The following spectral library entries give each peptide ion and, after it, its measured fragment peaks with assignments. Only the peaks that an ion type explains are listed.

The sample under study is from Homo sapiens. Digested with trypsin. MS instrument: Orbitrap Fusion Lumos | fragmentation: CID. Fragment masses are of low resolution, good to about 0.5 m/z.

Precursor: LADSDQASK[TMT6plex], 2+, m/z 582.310
376.2 = 504 = y(1) / 463.3 = 999 = y(2) / 464.3 = 147 = y(2) iso1 / 484.2 = 172 = b(5)-18 /
502.2 = 152 = b(5) / 573.5 = 697 = p-18^2 / 630.4 = 175 = b(6) / 662.4 = 260 = y(4) /
701.3 = 189 = b(7) / 864.5 = 181 = y(6)
Reliability: 99%

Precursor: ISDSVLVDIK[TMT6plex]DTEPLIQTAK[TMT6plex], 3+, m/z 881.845
376.2 = 213 = y(1) / 447.3 = 179 = y(2) / 491.4 = 72 = y(7)-18^2 / 500.4 = 455 = y(7)^2 /
548.3 = 248 = y(3) / 650.4 = 86 = b(10)^2 / 658.4 = 90 = y(4)-18 / 676.4 = 427 = y(4) /
714.4 = 73 = b(7) / 758.5 = 110 = b(12)^2 / 789.5 = 151 = y(5) / 814.1 = 430 = b(13)-18^2 /
823.0 = 500 = b(13)^2 / 851.6 = 196 = y(11)^2 / 908.3 = 120 = y(12)^2 / 928.1 = 136 = b(15)^2 /
965.8 = 307 = y(13)^2 / 975.6 = 104 = b(16)-18^2 / 981.7 = 77 = y(7)-18 / 984.8 = 413 = b(16)^2 /
999.7 = 999 = y(7) / 1000.7 = 274 = y(7) iso1 / 1015.3 = 221 = y(14)^2 / 1048.8 = 280 = b(17)^2 /
1071.6 = 187 = y(15)^2 / 1099.3 = 274 = b(18)^2 / 1128.8 = 94 = y(8) / 1134.8 = 266 = b(19)^2 /
1645.0 = 222 = b(13) / 1646.0 = 109 = b(13) iso1
Reliability: 99%

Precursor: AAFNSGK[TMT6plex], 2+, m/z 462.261
262.1 = 83 = a(3) / 290.1 = 55 = b(3) / 317.7 = 29 = y(4)^2 / 376.2 = 93 = y(1) /
377.2 = 18 = y(1) iso1 / 382.4 = 260 = y(5)-18^2 / 391.3 = 343 = y(5)^2 / 404.2 = 60 = b(4) /
405.2 = 19 = b(4) iso1 / 433.2 = 427 = y(2) / 434.3 = 57 = y(2) iso1 / 453.6 = 999 = p-18^2 /
473.2 = 44 = b(5)-18 / 474.2 = 61 = b(5)-17 / 491.2 = 133 = b(5) / 492.1 = 31 = b(5) iso1 /
520.3 = 188 = y(3) / 521.2 = 40 = y(3) iso1 / 548.3 = 25 = b(6) / 634.4 = 183 = y(4) /
635.3 = 34 = y(4) iso1 / 764.4 = 19 = y(5)-17
Reliability: 99%